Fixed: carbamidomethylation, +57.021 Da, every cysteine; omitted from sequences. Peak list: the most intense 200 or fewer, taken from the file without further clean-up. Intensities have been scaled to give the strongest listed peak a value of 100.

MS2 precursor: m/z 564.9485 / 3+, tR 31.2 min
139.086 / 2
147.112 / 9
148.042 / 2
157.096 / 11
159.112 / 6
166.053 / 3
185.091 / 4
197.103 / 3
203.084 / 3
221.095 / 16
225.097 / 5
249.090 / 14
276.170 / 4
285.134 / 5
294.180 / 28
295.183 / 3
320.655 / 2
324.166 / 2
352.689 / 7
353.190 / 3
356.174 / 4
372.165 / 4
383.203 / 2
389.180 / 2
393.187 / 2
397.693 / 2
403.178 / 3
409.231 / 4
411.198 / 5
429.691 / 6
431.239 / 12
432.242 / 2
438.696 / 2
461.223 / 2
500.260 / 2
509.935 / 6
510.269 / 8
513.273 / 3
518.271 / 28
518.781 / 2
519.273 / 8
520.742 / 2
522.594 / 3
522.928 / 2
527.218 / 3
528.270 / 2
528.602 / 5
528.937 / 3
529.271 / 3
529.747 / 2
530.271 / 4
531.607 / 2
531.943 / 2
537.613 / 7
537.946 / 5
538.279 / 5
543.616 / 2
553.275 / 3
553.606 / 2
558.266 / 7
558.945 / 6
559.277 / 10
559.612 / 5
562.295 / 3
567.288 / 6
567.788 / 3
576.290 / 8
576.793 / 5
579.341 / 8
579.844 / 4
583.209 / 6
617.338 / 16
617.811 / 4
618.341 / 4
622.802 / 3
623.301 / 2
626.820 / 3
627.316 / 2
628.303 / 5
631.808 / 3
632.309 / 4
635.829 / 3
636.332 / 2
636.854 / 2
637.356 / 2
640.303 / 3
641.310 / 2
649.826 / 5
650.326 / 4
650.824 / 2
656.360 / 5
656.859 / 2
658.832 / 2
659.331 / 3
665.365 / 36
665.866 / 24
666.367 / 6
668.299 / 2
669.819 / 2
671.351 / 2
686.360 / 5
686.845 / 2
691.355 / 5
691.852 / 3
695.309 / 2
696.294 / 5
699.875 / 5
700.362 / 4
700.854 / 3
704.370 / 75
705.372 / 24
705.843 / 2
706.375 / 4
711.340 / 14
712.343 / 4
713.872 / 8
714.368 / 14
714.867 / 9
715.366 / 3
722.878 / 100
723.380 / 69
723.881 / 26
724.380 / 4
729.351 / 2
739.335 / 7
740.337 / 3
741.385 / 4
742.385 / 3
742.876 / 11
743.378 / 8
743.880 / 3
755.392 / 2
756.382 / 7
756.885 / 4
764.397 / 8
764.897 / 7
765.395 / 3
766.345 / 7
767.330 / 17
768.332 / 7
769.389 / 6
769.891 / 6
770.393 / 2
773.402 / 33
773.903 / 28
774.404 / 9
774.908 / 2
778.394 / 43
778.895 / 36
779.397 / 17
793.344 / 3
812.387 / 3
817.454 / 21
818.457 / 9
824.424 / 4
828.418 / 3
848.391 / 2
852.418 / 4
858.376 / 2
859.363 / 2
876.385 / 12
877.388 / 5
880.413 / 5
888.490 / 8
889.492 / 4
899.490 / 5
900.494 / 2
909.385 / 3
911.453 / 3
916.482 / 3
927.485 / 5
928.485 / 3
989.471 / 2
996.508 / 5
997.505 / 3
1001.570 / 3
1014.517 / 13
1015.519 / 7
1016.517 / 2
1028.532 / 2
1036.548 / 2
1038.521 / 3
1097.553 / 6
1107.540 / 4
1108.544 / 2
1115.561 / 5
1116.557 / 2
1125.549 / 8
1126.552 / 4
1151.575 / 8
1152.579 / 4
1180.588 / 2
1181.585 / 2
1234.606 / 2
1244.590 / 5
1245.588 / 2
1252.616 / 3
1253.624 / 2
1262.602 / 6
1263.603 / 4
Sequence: M(ox)TN(deam)GDRLAISVSHFK
Confidence: 0.99
Modified residues: oxidation on M1 and deamidation on N3 | Molecular formula: C72H117N21O24S | Precursor mass error: -3.8 ppm | Intensity explained: 60% | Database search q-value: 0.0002 | From protein: TonB-dependent receptor (Fjoh_3901, A5FD15) | Protein's organism: Flavobacterium johnsoniae | Neutral mass: 1691.824 Da
Fragment ions:
* 722.878 = y13++
* 704.370 = y6
* 723.380 = y13++ iso1
* 665.365 = y12++
* 773.402 = y14++
* 518.271 = y4
* 294.180 = y2
* 773.903 = y14++ iso1
* 723.881 = y13++ iso2
* 705.372 = y6 iso1
* 665.866 = y12++ iso1
* 817.454 = y7
* 617.338 = y5
* 221.095 = a2
* 714.368 = y13-NH3++
* 249.090 = b2
* 876.385 = b8
* 431.239 = y3
* 559.277 = prec-NH3+++
* 714.867 = y13-NH3++ iso1
* 818.457 = y7 iso1
* 147.112 = y1
* 774.404 = y14++ iso2
* 519.273 = y4 iso1
* 713.872 = y13-H2O++
* 888.490 = y8
* 764.397 = y14-H2O++
* 579.341 = y10++
* 764.897 = y14-H2O++ iso1
* 352.689 = y6++
* 666.367 = y12++ iso2
* 429.691 = b8-H2O++
* 558.945 = prec-H2O+++
* 1262.602 = b12
* 686.360 = y6-H2O
* 411.198 = int SVSH
* 225.097 = int SH
* 656.360 = y12-H2O++
* 285.134 = int HF
* 1244.590 = b12-H2O
* 877.388 = b8 iso1
* 559.612 = prec-NH3+++ iso1
* 579.844 = y10++ iso1
* 372.165 = int SHF
* 706.375 = y6 iso2
* 409.231 = y7++
* 185.091 = b2-CH4SO
* 724.380 = y13++ iso3
* 276.170 = y2-H2O
* 1263.603 = b12 iso1
* 618.341 = y5 iso1
* 632.309 = b12++ iso1
* 889.492 = y8 iso1
* 295.183 = y2 iso1
* 197.103 = int SH-CO
* 631.808 = b12++
* 765.395 = y14-H2O++ iso2
* 1001.570 = y9
* 812.387 = b8-CH4SO
* 353.190 = y6++ iso1
* 715.366 = y13-NH3++ iso2
* 403.178 = b7++
* 622.802 = b12-H2O++
* 432.242 = y3 iso1
* 636.854 = y11++
* 500.260 = y4-H2O
* 529.747 = b10-H2O++
* 1245.588 = b12-H2O iso1
* 543.616 = prec-CH4SO+++
* 438.696 = b8++
* 848.391 = a8
* 637.356 = y11++ iso1
* 623.301 = b12-H2O++ iso1
* 324.166 = int VSH
* 656.859 = y12-H2O++ iso1
* 858.376 = b8-H2O
* 859.363 = b8-NH3
* 1234.606 = a12
* 989.471 = b9
* 774.908 = y14++ iso3

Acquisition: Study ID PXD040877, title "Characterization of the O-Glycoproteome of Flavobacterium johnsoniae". The specimen is from Flavobacterium johnsoniae UW101. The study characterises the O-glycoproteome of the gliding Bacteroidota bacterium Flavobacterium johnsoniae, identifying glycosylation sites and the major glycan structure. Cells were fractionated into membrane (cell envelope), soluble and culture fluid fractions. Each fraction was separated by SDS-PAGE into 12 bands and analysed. Recorded for this sample: strain: UW101; extract: SDS-PAGE gel bands, trypsin digest. Proteolysis: trypsin. Which instrument? Orbitrap Fusion Lumos.